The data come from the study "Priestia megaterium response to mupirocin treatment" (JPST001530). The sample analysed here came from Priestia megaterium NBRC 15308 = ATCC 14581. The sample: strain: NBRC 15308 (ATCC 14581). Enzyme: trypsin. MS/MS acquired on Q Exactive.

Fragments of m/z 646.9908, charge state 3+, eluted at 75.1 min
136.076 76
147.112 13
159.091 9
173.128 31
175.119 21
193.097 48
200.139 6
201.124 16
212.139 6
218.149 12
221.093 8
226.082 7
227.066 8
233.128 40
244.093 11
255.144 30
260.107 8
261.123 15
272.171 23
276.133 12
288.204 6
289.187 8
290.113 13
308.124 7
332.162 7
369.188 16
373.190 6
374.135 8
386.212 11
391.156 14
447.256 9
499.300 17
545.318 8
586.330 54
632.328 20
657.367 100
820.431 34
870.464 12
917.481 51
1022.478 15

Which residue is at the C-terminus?
R, arginine.

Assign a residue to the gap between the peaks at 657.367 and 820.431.
Observed difference: 163.064. Matching residue: tyrosine (Y). Residue mass: 163.063.

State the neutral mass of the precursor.
The value is 1937.951 Da, the product of (m/z − 1.00728) and 3.

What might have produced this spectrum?
KMQMIFQDPYASLNPR, 0.99

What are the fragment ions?
y(6) (657.367), imm(Y) (136.076), y(5) (586.330), y(8) (917.481), int PY-28 (233.128), y(7) (820.431), int SL-28 (173.128), y(2)-17 (255.144), y(2) (272.171), y(1) (175.119), b(5) (632.328), y(4) (499.300), int SL (201.124), y(3)-17 (369.188), b(8) (1022.478), int PY (261.123), int FQ (276.133), y(3) (386.212), int QD (244.093), int MQ (260.107), int PYA (332.162), int QMI (373.190)

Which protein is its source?
Uncharacterized protein (BG04_3000, A0A0B6AJJ2), residues 88 to 103.